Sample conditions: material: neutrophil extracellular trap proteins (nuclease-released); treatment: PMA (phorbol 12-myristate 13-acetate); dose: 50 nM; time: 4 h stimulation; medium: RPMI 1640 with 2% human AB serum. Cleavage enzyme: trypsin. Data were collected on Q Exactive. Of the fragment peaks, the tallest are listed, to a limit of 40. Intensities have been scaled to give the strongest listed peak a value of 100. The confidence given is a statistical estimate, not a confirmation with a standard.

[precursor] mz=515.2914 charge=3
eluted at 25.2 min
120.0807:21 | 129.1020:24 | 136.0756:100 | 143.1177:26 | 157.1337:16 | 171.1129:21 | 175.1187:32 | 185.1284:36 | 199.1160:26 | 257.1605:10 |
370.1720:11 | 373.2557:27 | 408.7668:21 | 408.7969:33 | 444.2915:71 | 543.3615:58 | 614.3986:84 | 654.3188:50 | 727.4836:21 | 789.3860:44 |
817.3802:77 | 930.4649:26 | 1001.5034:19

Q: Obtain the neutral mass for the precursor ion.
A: Multiplying (m/z − 1.00728) by 3 gives a neutral mass of 1542.852 Da.

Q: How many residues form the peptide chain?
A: It has 14 residues.

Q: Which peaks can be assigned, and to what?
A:
| m/z | ion |
|---|---|
| 175.12 | y1 |
| 373.26 | y3 |
| 444.29 | y4 |
| 543.36 | y5 |
| 614.40 | y6 |
| 727.48 | y7 |
| 654.32 | b6 |
| 817.38 | b7 |
| 930.46 | b8 |
| 1001.50 | b9 |
| 257.16 | y2-NH3 |
| 789.39 | a7 |
| 143.12 | int. AV-CO |
| 157.13 | int. LA-CO |
| 171.11 | int. AV |
| 185.13 | int. LA |
| 136.08 | imm(Y) |

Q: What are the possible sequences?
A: DRPVEGYLAVAVVR (confidence 99%)